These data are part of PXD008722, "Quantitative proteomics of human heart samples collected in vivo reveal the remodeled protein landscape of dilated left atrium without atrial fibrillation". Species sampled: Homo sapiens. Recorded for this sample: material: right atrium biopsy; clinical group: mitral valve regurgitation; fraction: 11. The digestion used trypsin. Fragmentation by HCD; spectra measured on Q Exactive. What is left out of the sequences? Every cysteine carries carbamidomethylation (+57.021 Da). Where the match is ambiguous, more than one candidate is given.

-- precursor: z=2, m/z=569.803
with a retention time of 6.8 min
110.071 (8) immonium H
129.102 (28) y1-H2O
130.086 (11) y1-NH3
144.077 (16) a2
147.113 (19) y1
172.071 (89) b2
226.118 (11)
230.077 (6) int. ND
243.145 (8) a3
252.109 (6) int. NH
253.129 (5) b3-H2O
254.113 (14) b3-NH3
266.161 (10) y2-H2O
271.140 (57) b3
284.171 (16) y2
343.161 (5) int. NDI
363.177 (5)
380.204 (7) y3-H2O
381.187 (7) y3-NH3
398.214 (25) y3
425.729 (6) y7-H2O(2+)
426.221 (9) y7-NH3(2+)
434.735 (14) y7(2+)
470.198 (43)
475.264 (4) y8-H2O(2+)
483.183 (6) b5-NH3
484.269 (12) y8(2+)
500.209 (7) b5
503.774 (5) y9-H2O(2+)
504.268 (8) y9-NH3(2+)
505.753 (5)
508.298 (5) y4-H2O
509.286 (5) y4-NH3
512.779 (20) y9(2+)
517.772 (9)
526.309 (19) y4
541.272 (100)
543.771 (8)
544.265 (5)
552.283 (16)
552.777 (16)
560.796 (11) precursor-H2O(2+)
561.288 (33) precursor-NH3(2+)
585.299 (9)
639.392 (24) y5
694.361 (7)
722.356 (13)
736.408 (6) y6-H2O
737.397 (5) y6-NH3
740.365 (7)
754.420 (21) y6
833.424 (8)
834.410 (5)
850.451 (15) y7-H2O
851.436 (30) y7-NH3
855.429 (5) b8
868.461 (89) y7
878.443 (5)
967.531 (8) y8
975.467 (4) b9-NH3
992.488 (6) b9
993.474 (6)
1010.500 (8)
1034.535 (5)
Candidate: NGVNDIKNHK
Confidence in the match: 0.99
Could also be: none
Modifications: none; Chemical formula: C47H79N17O16; Theoretical neutral mass: 1137.5891 Da; Intensity explained: 71%; Bonds covered: 9 of 9; Observed mass: 1137.591 Da